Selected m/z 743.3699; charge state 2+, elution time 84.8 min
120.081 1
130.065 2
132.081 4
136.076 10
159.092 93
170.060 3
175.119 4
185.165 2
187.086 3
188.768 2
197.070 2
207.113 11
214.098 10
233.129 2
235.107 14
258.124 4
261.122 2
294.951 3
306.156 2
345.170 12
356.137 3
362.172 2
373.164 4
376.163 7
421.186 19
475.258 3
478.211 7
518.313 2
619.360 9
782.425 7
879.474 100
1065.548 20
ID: YAWWPYTLVMR
How sure: confident, 99%
Not ruled out: -
Modifications: none
Formula: C74H100N16O15S
Calculated monoisotopic mass: 1484.7275 Da
Precursor mass error: -1.5 ppm
Residues the ladder does not order: Y1-A2, L8-V9
Peak assignments:
- 175.119: y1
- 306.156: y2
- 518.313: y4
- 619.360: y5
- 782.425: y6
- 879.474: y7
- 1065.548: y8
- 235.107: b2
- 421.186: b3
- 207.113: a2
- 233.129: internal PY-CO
- 258.124: internal AW
- 261.122: internal PY
- 345.170: internal WW-CO
- 362.172: internal PYT
- 373.164: internal WW
- 475.258: internal PYTL
- 136.076: imm Y
- 159.092: imm W

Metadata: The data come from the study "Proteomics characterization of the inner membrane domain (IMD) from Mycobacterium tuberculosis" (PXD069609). The material is from Mycobacterium tuberculosis TBR27. Sample conditions: material: inner membrane domain fraction; medium: Middlebrook 7H9 with OADC. Protease for the digest: trypsin. Analysis was carried out on Q Exactive.